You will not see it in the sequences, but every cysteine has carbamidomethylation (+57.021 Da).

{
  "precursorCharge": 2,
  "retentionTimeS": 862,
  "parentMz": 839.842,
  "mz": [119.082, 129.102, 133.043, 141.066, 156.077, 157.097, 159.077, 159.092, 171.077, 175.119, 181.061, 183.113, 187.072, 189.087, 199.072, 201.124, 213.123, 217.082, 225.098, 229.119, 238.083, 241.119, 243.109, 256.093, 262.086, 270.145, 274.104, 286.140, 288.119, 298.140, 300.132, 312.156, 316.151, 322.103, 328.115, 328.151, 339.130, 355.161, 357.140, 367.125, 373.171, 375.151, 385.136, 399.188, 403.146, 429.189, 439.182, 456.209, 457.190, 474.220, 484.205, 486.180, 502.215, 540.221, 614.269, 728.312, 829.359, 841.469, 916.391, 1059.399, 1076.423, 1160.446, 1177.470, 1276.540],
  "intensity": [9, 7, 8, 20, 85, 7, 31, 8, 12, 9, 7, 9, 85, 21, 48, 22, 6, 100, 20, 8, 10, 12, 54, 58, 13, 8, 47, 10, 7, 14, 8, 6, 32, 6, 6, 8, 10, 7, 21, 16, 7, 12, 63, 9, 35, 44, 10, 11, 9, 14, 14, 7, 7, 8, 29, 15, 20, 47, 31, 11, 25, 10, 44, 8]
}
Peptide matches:
  GESEVTCSTNGQWSH (confidence 99%)
Modifications: only the fixed ones; Chemical formula: C67H99N21O28S; Calculated mass: 1677.6689 Da; Intensity explained: 79%; Bond coverage: 12 of 14; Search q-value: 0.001
Peak identities:
* 156.077 = y1+
* 243.109 = y2+
* 429.189 = y3+
* 614.269 = y5+
* 728.312 = y6+
* 829.359 = y7+
* 916.391 = y8+
* 1076.423 = y9+
* 1177.470 = y10+
* 1276.540 = y11+
* 187.072 = b2+
* 274.104 = b3+
* 403.146 = b4+
* 502.215 = b5+
* 225.098 = y2-H2O+
* 540.221 = y4-NH3+
* 1059.399 = y9-NH3+
* 1160.446 = y10-NH3+
* 256.093 = b3-H2O+
* 385.136 = b4-H2O+
* 484.205 = b5-H2O+
* 159.077 = a2+
* 375.151 = a4+
* 474.220 = a5+
* 171.077 = internal ST-H2O
* 183.113 = internal VT-H2O
* 189.087 = internal ST
* 199.072 = internal ES-H2O
* 201.124 = internal VT
* 217.082 = internal ES
* 229.119 = internal EV
* 262.086 = internal TC
* 298.140 = internal SEV-H2O
* 300.132 = internal NGQ
* 316.151 = internal SEV
* 133.043 = imm C(cam)
* 159.092 = imm W

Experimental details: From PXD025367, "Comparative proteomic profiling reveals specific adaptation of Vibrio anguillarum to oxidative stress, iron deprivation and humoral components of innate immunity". Proteolysis: trypsin. Fragmentation was carried out by HCD, with Q Exactive as the instrument.